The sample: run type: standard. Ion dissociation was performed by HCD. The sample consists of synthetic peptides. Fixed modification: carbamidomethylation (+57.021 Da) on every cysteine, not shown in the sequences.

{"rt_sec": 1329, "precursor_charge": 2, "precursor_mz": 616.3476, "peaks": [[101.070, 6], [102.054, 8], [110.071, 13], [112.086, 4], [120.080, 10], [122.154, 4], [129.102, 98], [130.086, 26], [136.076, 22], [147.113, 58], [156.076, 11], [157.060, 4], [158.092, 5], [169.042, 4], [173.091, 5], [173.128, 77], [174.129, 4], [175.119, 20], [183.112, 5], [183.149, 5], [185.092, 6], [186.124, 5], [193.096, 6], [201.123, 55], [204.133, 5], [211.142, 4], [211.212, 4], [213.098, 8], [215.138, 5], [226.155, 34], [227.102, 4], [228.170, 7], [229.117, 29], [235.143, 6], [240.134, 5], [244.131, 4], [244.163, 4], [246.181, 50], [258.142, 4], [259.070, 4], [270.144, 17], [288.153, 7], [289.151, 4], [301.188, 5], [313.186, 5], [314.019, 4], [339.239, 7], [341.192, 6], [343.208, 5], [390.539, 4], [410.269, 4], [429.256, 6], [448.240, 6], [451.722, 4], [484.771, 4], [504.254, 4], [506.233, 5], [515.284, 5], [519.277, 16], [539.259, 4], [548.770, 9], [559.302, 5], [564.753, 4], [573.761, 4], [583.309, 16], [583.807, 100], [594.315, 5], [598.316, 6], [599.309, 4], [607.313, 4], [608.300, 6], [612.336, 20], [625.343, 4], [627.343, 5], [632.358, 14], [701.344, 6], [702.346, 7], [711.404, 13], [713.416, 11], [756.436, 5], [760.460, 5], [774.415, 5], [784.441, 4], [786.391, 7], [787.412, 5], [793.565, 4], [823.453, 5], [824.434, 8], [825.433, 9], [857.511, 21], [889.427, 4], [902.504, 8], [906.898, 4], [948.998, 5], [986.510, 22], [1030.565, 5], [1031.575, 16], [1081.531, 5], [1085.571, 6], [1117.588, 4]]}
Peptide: SLSSPKIASDVK
Confidence in the match: very high, 99%
Next best: none
Modified residues: none
Monoisotopic mass: 1230.6820 Da
Precursor mass error: -1.1 ppm
Share of listed intensity explained: 50%
Bonds covered: 9 of 11
Neutral mass: 1230.681 Da
Annotation:
y1: 147.113
y2: 246.181
y4: 448.240
y5: 519.277
y6: 632.358
y7: 760.460
y8: 857.511
y8(2+): 429.256
y10: 1031.575
b2: 201.123
b3: 288.153
b7: 713.416
b10: 986.510
b11: 1085.571
y1-18: 129.102
y1-17: 130.086
y2-18: 228.170
b2-18: 183.112
b3-18: 270.144
b6-17: 583.309
a2: 173.128
SPK internal: 313.186
PKI internal: 339.239
PKIASD internal: 612.336
a2+i: 174.129